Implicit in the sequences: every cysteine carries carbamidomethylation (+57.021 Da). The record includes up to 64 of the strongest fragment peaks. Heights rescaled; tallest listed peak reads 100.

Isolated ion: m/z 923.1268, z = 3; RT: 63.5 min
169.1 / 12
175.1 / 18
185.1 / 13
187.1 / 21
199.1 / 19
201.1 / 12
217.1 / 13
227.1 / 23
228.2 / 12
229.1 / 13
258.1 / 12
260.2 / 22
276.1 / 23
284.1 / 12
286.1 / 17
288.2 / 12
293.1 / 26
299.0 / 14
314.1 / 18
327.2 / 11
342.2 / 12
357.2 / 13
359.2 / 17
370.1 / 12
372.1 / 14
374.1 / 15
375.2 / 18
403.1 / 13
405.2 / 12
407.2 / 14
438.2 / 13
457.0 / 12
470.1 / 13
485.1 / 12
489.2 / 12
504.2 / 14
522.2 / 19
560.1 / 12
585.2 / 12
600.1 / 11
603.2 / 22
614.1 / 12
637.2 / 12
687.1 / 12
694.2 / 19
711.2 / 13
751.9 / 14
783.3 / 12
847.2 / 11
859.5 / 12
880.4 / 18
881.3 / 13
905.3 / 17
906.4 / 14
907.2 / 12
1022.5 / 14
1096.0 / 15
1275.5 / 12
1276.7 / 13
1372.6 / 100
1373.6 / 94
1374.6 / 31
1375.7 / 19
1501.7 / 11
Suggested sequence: EGVYELAVFQMKPGGPALWGDAFER, very likely
PTMs: none | Formula: C128H187N31O36S | Precursor error: +4.0 ppm | Share of listed intensity explained: 35% | Backbone bonds with an ion: 9 of 24 | Protein's organism: Homo sapiens | Observed mass: 2766.359 Da
Peaks accounted for:
169.1 / 12 <b2-H2O>
175.1 / 18 <y1>
185.1 / 13 <n/a>
187.1 / 21 <b2>
199.1 / 19 <n/a>
201.1 / 12 <n/a>
217.1 / 13 <n/a>
227.1 / 23 <n/a>
228.2 / 12 <n/a>
229.1 / 13 <n/a>
258.1 / 12 <a3>
260.2 / 22 <n/a>
276.1 / 23 <n/a>
284.1 / 12 <n/a>
286.1 / 17 <b3>
288.2 / 12 <n/a>
293.1 / 26 <n/a>
299.0 / 14 <n/a>
314.1 / 18 <n/a>
327.2 / 11 <n/a>
342.2 / 12 <n/a>
357.2 / 13 <n/a>
359.2 / 17 <n/a>
370.1 / 12 <n/a>
372.1 / 14 <n/a>
374.1 / 15 <n/a>
375.2 / 18 <n/a>
403.1 / 13 <n/a>
405.2 / 12 <n/a>
407.2 / 14 <n/a>
438.2 / 13 <n/a>
457.0 / 12 <n/a>
470.1 / 13 <n/a>
485.1 / 12 <n/a>
489.2 / 12 <n/a>
504.2 / 14 <y4-H2O>
522.2 / 19 <y4>
560.1 / 12 <b5-H2O>
585.2 / 12 <n/a>
600.1 / 11 <n/a>
603.2 / 22 <n/a>
614.1 / 12 <n/a>
637.2 / 12 <y5>
687.1 / 12 <n/a>
694.2 / 19 <y6>
711.2 / 13 <n/a>
751.9 / 14 <n/a>
783.3 / 12 <n/a>
847.2 / 11 <n/a>
859.5 / 12 <n/a>
880.4 / 18 <y7 or y16++>
881.3 / 13 <n/a>
905.3 / 17 <n/a>
906.4 / 14 <n/a>
907.2 / 12 <n/a>
1022.5 / 14 <n/a>
1096.0 / 15 <y20++>
1275.5 / 12 <y12>
1276.7 / 13 <n/a>
1372.6 / 100 <y13>
1373.6 / 94 <y13 iso1>
1374.6 / 31 <n/a>
1375.7 / 19 <n/a>
1501.7 / 11 <n/a>

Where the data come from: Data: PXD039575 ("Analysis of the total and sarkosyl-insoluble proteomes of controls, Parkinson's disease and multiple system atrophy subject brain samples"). Species: Homo sapiens. Brain extracts (total solubilized or sarkosyl-insoluble) in Laemmli buffer, short SDS-PAGE stacking, in-gel trypsin digestion; nanoLC C18 4-40% gradient over 105 min, Orbitrap Fusion Lumos positive DDA, HCD, ion-trap MS/MS, label-free quantification. Sample details: material: post-mortem brain tissue. The enzyme used for digestion was trypsin. Instrument = Orbitrap Fusion Lumos; fragmentation = HCD. Fragment tolerance: 0.5 m/z.